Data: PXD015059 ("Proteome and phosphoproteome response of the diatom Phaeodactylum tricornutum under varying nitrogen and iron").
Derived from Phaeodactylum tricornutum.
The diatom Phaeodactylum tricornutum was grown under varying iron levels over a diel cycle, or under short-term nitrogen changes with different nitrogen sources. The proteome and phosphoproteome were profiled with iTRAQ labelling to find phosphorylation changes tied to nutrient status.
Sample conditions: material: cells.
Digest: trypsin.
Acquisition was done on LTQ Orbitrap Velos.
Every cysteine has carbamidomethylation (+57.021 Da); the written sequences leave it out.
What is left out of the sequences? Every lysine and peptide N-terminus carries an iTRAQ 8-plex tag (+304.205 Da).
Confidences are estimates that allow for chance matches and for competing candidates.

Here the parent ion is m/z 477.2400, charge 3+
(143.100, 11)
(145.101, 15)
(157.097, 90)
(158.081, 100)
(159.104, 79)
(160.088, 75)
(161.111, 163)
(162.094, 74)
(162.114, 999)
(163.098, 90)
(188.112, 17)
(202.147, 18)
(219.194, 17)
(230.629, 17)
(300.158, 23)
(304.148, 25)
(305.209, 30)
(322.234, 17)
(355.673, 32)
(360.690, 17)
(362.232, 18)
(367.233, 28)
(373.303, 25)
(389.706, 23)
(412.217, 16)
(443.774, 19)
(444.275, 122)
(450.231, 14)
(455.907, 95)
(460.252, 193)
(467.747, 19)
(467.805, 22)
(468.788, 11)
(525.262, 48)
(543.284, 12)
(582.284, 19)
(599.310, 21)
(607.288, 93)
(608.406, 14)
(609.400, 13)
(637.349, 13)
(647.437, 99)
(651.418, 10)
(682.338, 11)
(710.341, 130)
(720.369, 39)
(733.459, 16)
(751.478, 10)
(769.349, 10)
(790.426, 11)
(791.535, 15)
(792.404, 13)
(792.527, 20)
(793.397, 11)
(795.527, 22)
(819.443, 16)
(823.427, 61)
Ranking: {"GM(diox)GQIM(ox)PTSR": "good"}
Modifications: dioxidation on M2 and oxidation on M6
Calculated mass: 1428.7008 Da
Backbone bonds with an ion: 6 of 9
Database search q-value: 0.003
Organism: Phaeodactylum tricornutum
Measured neutral mass: 1428.698 Da
Order not shown by the fragments: P7-R10
Ion assignments:
y4 460.252
b4 710.341
precursor-CH4SO+++ 455.907
y5 607.288
b5 823.427
b2 525.262
y6 720.369
y5++ 304.148
b3 582.284
b1 362.232
y4++ 230.629
y6++ 360.690
y5-CH4SO 543.284